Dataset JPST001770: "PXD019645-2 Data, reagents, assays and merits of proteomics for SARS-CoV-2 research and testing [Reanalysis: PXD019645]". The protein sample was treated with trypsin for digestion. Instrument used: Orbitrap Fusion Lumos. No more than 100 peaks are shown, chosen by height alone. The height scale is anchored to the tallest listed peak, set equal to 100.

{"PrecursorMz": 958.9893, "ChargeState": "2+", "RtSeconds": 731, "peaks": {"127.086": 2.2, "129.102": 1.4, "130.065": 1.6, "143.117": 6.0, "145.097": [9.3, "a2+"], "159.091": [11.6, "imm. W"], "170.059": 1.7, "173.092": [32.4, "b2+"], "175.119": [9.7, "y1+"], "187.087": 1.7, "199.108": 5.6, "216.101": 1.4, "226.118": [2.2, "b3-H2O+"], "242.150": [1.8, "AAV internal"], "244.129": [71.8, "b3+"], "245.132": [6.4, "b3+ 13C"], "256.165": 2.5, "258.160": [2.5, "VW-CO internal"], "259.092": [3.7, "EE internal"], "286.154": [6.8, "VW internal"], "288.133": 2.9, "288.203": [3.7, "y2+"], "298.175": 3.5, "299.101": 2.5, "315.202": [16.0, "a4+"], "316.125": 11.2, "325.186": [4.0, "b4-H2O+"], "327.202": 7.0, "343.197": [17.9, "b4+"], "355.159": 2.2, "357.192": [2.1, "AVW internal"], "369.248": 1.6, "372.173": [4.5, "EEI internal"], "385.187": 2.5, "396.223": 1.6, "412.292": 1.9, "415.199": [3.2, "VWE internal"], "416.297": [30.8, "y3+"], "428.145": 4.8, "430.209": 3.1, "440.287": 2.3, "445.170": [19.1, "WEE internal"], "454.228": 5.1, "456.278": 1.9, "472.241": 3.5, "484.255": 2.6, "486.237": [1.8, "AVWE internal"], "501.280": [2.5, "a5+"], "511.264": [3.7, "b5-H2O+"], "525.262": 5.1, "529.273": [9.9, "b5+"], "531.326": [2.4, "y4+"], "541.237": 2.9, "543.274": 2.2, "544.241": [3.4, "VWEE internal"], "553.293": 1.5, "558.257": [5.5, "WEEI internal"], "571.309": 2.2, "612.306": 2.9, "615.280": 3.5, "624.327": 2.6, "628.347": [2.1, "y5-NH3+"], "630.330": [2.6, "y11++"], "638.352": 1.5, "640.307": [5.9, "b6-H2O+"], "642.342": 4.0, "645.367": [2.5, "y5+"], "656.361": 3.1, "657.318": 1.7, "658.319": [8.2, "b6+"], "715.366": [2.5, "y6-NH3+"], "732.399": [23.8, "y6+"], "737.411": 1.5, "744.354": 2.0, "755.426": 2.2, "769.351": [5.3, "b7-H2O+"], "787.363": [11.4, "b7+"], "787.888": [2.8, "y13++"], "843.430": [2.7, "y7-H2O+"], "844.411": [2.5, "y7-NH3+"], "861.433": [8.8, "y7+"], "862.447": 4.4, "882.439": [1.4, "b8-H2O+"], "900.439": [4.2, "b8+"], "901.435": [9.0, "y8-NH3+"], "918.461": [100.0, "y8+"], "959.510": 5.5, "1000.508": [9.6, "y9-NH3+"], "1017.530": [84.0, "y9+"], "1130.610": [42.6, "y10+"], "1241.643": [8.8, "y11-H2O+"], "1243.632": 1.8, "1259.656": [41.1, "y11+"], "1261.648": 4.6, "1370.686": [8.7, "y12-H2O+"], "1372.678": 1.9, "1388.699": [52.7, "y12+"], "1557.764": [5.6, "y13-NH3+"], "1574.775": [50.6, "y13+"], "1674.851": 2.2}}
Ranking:
1) TAAVWEEIVGESNDKLR 99%
Mods: none | Chemical formula: C83H133N23O29 | Explained intensity: 85% | Cleavages seen: 15 of 16 | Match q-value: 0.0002 | Neutral mass: 1915.964 Da | Order not fixed by the main ion series: T1-A2